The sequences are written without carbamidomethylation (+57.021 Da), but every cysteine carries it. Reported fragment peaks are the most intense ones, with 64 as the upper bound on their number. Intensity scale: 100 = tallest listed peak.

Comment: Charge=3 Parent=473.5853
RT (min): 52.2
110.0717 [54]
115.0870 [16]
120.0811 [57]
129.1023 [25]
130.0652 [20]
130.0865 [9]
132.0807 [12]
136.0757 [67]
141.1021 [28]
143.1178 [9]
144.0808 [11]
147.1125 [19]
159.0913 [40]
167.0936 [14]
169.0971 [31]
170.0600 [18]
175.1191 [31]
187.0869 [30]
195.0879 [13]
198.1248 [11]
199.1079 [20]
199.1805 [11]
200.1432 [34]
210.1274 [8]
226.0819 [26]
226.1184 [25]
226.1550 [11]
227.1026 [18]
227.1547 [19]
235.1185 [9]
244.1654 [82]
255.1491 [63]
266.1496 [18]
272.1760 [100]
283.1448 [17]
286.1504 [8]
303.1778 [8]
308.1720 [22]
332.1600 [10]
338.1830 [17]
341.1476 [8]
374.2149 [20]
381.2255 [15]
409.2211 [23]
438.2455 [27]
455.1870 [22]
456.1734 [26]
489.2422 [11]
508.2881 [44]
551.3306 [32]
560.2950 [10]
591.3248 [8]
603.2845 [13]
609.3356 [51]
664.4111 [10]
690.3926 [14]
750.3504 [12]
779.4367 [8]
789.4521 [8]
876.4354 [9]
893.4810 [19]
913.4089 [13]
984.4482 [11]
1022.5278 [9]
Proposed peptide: WIPQ[+0.9840]NDLLGHPK
Probability: 70%
Next best: WLPQ[+0.9840]NDLLGHPK, 25%
Observed mass: 1417.734 Da
Peak annotations, assuming the first: 147.1125 -> y1, 244.1654 -> y2, 381.2255 -> y3, 438.2455 -> y4, 551.3306 -> y5, 664.4111 -> y6, 779.4367 -> y7, 893.4810 -> y8, 1022.5278 -> y9, 560.2950 -> y10^2, 129.1023 -> y1-H2O, 130.0865 -> y1-NH3, 226.1550 -> y2-H2O, 272.1760 -> a2, 308.1720 -> internal-LGH, 341.1476 -> internal-PQ[+0.9840]N, 456.1734 -> internal-PQ[+0.9840]ND, 110.0717 -> imm. H, 159.0913 -> imm. W

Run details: This sample is of Homo sapiens origin. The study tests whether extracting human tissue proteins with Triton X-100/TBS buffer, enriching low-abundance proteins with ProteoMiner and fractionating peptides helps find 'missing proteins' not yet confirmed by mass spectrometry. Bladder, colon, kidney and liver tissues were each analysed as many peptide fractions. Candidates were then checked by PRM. Sample details: material: liver tissue; method: LC-MS/MS, Q Exactive HF. The peptides come from proteins digested with trypsin. Tandem mass spectra were obtained by HCD.